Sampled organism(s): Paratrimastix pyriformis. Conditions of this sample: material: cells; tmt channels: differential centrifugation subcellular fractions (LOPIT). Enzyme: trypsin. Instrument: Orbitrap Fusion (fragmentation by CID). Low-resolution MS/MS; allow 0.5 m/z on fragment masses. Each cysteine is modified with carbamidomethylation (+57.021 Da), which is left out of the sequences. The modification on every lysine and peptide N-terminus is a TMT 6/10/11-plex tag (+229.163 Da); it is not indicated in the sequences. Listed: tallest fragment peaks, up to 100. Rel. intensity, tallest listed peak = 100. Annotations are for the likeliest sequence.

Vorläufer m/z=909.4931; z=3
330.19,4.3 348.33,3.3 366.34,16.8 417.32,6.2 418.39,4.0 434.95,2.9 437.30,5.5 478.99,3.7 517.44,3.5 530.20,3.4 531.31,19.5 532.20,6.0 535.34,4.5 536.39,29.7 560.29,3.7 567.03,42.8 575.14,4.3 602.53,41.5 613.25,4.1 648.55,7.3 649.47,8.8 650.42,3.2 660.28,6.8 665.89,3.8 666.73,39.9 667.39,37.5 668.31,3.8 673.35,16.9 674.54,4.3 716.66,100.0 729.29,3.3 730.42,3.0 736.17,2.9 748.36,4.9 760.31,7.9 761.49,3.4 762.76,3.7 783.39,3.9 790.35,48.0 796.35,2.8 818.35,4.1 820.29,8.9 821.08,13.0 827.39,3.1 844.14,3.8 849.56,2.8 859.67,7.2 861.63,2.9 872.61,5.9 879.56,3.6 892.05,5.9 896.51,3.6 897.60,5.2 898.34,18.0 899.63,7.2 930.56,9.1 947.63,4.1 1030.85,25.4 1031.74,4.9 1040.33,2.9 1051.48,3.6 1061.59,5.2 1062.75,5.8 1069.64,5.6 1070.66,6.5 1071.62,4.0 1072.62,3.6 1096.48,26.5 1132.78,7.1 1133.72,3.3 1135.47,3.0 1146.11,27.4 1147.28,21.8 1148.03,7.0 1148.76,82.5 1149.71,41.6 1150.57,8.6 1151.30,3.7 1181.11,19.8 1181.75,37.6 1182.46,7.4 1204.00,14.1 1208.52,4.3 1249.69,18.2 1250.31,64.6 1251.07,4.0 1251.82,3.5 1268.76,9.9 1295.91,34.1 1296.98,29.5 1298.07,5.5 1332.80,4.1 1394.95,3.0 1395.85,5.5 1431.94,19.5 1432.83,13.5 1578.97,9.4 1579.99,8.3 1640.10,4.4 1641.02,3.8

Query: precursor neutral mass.
2725.457 Da, found by subtracting 1.00728 from the m/z and multiplying the difference by 3.

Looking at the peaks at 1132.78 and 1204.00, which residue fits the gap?
That is a gap of 71.22, so it matches alanine (A) (residue mass 71.04).

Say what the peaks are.
  366.34 y3 +HPL
  437.30 y4 +A
  536.39 y5 +V
  649.47 y6 +L
  849.56 y8 +TV
  1148.76 y11 +PDS
  575.14 y11++
  1295.91 y12 +F
  648.55 y12++
  1394.95 y13 +V
  762.76 y14++ +E
  560.29 b3 +TTQ
  673.35 b4 +L
  1061.59 b7 +PQY
  531.31 b7++
  1132.78 b8 +A
  567.03 b8++
  1204.00 b9 +A
  602.53 b9++
  1332.80 b10 +E
  1431.94 b11 +V
  716.66 b11++
  1578.97 b12 +F
  790.35 b12++
  1096.48 b18++
  1146.11 b19++ +V
  1181.11 b20++ +A
  1249.69 b21++ +H
  348.33 y3-H2O
  930.56 b15-H2O++
  1030.85 b17-H2O++
  650.42 y6 M+1
  674.54 b4 M+1
  1133.72 b8 M+1
  1149.71 y11 M+1
  1296.98 y12 M+1
  1432.83 b11 M+1
  1579.99 b12 M+1

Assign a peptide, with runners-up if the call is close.
1) TTQLPQYAAEVFPDSTVLVAHPL (prob. 0.99)

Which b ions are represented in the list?
b3, b4, b7, b8, b9, b10, b11, b12, b18, b19, b20 and b21.

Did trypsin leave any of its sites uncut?
Missed sites: 0.

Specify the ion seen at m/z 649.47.
It is y6 at m/z 649.47: the last 6 residues (LVAHPL), charge 1+.